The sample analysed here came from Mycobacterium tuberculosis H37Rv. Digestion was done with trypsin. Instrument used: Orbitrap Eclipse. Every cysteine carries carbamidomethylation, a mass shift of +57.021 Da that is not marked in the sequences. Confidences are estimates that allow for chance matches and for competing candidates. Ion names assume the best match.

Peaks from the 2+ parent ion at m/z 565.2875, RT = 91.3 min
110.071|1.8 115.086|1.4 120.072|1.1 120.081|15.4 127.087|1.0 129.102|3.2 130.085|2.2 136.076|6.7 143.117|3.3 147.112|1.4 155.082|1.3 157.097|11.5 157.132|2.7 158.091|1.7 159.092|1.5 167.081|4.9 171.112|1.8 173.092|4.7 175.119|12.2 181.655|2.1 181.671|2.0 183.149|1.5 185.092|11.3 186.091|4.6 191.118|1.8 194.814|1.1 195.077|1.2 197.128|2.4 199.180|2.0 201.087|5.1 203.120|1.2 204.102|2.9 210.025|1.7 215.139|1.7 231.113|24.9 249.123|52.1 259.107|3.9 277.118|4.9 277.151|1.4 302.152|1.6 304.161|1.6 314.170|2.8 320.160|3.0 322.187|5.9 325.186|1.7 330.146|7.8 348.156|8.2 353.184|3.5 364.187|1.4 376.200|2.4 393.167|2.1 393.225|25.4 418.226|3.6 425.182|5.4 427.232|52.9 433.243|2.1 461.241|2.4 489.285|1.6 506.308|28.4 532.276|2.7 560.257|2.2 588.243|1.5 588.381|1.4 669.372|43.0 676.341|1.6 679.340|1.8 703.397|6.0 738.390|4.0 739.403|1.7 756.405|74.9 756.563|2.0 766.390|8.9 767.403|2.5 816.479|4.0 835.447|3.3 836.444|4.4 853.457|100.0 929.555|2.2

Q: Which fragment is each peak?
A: {"y_1": 175.119, "y_2": 322.187, "y_3": 393.225, "y_4": 506.308, "y_5": 669.372, "y_6": 756.405, "y_7": 853.457, "y_7^2": 427.232, "b_2": 277.118, "y_1-17": 158.091, "y_3-17": 376.200, "y_4-17": 489.285, "y_6-18": 738.390, "y_7-18": 835.447, "y_7-18^2": 418.226, "b_2-18": 259.107, "a_2": 249.123, "internal PS-28": 157.097, "internal PS-18": 167.081, "internal PS": 185.092, "internal PSY-18": 330.146, "internal PSY": 348.156, "internal SYI": 364.187, "internal PSYI": 461.241, "internal PSYIA": 532.276, "internal PSYIAF": 679.340, "immonium F": 120.081, "immonium Y": 136.076}

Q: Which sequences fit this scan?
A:
1. EFPSYIAFR: 0.99

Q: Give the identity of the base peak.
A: The signal at m/z 853.457 is annotated y_7: the last 7 residues (PSYIAFR), charge 1+.

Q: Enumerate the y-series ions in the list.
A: y1, y2, y3, y4, y5, y6 and y7.